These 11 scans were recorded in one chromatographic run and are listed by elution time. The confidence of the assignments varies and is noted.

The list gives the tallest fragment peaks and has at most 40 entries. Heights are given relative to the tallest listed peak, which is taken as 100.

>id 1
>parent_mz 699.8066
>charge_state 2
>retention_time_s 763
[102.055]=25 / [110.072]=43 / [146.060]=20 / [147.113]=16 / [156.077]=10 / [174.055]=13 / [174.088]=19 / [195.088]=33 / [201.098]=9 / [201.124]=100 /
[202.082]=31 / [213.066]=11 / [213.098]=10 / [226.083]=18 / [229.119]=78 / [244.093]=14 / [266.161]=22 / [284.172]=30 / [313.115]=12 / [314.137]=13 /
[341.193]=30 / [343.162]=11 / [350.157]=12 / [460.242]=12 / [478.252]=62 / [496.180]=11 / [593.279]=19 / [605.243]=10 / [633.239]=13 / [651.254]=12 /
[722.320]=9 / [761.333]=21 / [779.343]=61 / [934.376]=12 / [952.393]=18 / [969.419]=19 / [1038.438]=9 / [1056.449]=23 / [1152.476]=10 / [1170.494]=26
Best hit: none found

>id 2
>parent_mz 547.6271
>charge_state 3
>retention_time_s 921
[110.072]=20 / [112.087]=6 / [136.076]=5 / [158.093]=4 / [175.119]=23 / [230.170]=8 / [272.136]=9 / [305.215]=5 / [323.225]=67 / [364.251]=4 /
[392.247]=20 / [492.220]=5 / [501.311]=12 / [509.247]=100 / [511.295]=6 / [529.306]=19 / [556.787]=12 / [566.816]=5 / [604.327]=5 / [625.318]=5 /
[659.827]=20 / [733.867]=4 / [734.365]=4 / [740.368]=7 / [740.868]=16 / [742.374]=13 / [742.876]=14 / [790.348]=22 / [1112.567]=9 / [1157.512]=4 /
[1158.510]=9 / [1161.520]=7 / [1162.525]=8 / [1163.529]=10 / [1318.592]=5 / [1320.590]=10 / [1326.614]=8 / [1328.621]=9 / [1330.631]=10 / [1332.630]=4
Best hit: unassigned

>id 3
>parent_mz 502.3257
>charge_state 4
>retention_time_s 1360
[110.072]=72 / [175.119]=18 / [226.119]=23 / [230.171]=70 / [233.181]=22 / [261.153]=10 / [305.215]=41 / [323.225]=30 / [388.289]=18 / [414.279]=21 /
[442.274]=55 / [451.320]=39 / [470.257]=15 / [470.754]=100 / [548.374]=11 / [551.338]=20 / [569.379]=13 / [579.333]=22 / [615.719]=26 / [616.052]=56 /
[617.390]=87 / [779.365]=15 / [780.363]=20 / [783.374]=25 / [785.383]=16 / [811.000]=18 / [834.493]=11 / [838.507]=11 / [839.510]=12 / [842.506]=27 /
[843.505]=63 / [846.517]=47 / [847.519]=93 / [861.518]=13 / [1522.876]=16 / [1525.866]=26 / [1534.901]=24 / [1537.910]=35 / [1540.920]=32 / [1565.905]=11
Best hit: (+304.21)-K(+304.21)GEAEK(+304.21)K(+304.21)
Match confidence: 30%
Peak labels:
- tag ion, 305.215
- y1, 451.320

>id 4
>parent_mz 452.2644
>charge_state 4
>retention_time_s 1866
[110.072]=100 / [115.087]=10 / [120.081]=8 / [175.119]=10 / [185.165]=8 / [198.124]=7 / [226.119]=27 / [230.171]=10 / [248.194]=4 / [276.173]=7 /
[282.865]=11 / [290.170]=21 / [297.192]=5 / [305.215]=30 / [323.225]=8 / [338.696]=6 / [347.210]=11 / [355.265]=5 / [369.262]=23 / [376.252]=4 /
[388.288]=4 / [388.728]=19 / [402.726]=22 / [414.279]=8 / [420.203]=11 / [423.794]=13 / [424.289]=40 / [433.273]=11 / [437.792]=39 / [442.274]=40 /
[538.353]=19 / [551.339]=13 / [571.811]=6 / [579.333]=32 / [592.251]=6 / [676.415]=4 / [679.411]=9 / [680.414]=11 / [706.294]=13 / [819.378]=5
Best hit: (+304.21)-K(+304.21)HLLNGDNMR
Match confidence: 95%
Elemental formula: C65[13C]14H134N20[15N]4O21S; Error: +3.2 ppm
Peak labels:
- H immonium, 110.072
- y1, 175.119
- tag ion, 305.215
- b1++, 369.262
- y3, 420.203
- b2++, 437.792
- y5, 592.251
- y6, 706.294
- y7, 819.378

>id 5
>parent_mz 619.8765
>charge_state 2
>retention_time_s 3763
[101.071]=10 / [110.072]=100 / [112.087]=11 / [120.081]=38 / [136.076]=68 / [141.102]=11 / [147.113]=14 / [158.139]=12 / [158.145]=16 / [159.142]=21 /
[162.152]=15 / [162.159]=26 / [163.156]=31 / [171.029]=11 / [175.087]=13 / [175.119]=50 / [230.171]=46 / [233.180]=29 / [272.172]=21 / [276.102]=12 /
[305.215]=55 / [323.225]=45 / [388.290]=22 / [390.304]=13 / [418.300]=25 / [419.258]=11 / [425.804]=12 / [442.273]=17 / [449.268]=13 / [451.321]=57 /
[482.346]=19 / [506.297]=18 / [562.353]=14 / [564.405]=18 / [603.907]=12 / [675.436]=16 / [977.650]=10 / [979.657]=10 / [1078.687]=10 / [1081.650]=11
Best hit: not identified

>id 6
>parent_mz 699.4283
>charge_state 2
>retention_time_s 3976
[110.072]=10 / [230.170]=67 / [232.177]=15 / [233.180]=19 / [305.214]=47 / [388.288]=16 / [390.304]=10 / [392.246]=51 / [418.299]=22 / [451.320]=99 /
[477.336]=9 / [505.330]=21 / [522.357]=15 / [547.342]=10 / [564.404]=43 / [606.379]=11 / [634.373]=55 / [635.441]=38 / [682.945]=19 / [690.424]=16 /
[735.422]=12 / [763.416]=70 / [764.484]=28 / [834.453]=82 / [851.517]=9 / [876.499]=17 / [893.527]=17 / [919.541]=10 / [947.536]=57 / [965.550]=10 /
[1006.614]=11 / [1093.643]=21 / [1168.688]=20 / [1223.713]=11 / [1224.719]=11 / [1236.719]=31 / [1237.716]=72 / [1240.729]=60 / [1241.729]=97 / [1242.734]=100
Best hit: (+304.21)-SLEEALK(+304.21)
Match confidence: 90%
Elemental formula: C50[13C]14H110N10[15N]4O19; Error: -0.2 ppm
Peak labels:
- tag ion, 305.214
- b1, 392.246
- y1, 451.320
- a2, 477.336
- b2, 505.330
- y2, 564.404
- a3, 606.379
- b3, 634.373
- y3, 635.441
- parent-H2O++, 690.424
- a4, 735.422
- b4, 763.416
- y4, 764.484
- b5, 834.453
- y5-NH3, 876.499
- y5, 893.527
- a6, 919.541
- b6, 947.536
- y6, 1006.614

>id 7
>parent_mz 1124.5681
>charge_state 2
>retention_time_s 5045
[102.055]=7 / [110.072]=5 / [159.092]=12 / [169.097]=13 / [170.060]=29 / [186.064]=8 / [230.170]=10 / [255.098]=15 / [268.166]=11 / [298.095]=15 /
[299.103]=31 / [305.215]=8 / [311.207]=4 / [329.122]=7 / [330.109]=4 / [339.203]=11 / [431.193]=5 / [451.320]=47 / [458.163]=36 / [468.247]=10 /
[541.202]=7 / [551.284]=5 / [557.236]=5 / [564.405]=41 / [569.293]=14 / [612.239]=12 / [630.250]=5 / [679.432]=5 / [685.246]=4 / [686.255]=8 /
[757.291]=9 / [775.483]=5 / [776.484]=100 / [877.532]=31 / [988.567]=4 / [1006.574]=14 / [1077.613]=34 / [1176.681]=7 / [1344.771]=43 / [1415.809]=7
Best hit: no peptide assigned

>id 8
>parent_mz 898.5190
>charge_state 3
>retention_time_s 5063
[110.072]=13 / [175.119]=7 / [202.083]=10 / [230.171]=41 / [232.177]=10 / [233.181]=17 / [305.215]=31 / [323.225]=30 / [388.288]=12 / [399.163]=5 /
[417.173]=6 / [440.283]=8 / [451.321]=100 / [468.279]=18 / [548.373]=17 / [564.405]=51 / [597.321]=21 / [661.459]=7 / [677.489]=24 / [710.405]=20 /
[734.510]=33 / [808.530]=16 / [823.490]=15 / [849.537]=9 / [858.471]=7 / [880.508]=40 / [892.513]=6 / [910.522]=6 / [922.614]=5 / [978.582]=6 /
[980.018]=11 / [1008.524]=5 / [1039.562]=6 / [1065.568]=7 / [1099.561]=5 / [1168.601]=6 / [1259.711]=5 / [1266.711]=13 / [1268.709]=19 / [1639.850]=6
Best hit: none found

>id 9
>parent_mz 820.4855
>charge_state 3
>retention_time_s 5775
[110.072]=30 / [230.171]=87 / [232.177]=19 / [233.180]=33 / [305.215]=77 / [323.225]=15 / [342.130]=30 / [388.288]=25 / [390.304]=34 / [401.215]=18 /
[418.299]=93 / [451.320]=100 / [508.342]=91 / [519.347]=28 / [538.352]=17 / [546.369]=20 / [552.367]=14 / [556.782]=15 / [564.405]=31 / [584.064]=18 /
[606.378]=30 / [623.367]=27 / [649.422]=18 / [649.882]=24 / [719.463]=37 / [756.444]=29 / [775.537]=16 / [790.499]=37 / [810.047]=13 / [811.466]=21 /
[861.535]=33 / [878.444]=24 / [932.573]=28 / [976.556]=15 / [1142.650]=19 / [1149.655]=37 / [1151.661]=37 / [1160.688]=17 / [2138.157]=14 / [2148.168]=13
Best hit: unassigned

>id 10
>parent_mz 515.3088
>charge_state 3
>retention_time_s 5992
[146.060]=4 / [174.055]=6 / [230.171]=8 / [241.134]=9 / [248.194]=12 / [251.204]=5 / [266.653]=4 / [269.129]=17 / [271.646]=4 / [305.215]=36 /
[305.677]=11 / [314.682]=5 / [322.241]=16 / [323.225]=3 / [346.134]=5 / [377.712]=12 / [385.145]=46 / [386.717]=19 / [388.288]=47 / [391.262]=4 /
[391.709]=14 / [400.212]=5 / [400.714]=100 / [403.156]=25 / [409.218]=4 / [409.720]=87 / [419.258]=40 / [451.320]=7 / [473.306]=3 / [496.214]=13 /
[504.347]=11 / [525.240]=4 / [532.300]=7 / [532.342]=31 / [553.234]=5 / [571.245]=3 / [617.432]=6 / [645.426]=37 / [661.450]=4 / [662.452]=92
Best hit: unidentified

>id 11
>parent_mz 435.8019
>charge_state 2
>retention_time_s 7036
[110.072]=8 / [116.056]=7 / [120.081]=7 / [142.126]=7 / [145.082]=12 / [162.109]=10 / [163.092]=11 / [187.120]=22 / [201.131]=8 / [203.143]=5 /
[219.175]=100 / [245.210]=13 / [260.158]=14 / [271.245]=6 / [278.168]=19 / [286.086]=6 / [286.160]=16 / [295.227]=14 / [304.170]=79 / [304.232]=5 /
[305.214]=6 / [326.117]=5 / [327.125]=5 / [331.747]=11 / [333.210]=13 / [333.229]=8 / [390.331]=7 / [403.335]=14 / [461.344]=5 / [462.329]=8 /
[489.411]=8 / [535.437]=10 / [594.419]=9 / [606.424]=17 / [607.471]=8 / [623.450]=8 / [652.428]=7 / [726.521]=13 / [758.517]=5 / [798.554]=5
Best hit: unknown

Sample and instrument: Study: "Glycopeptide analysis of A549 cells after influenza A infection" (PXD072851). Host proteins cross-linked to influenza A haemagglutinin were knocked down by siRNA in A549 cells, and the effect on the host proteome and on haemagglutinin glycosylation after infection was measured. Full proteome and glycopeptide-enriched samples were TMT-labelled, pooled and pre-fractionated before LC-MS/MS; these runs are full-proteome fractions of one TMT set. Conditions of this sample: organism: Homo sapiens; influenza A virus; strain: A549; material: cells; fraction: F14. The digestion used trypsin. Fragmentation was done with HCD.